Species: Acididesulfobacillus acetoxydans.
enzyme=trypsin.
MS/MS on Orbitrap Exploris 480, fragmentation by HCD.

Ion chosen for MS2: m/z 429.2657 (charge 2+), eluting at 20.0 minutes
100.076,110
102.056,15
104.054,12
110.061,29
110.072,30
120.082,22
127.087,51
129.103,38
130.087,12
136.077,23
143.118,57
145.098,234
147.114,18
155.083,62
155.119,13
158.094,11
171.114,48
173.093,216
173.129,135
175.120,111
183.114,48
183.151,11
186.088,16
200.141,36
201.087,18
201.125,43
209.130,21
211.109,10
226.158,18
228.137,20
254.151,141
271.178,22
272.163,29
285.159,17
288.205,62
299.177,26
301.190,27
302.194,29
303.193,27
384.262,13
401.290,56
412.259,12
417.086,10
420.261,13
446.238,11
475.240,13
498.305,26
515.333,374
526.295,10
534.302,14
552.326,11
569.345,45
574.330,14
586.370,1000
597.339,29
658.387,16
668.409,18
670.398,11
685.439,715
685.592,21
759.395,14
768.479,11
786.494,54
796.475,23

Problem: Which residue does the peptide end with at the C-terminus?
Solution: It is arginine (R).

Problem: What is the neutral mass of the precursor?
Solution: The m/z less the proton mass (1.00728), all multiplied by 2, is 856.517 Da.

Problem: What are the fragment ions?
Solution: y1 +R = 175.120, y2 +L = 288.205, y3 +L = 401.290, y4 +N = 515.333, y5 +A = 586.370, y6 +V = 685.439, y7 +T = 786.494, b2 +AT = 173.093, b3 +V = 272.163, y1-NH3 = 158.094, y2-NH3 = 271.178, y3-NH3 = 384.262, y4-NH3 = 498.305, y5-NH3 = 569.345, y6-NH3 = 668.409, y7-H2O = 768.479, b2-H2O = 155.083, b3-H2O = 254.151, a2 = 145.098, parent-H2O++ = 420.261, int(VA-CO) = 143.118, int(VA) = 171.114, int(TV-CO) = 173.129, int(TV-H2O) = 183.114, int(AN) = 186.088, int(NL-CO) = 200.141, int(TV) = 201.125, int(NL) = 228.137, int(VAN) = 285.159, int(ANLL) = 412.259

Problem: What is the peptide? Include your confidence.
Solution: ATVANLLR (very strong)

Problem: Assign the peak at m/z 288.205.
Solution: That peak, m/z 288.205, is y2: the last 2 residues (LR), charge 1+.

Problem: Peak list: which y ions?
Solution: y1, y2, y3, y4, y5, y6 and y7.

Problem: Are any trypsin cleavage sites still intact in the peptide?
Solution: No, none.

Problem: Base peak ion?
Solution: That's y5 at m/z 586.370, in other words the last 5 residues (ANLLR), charge 1+.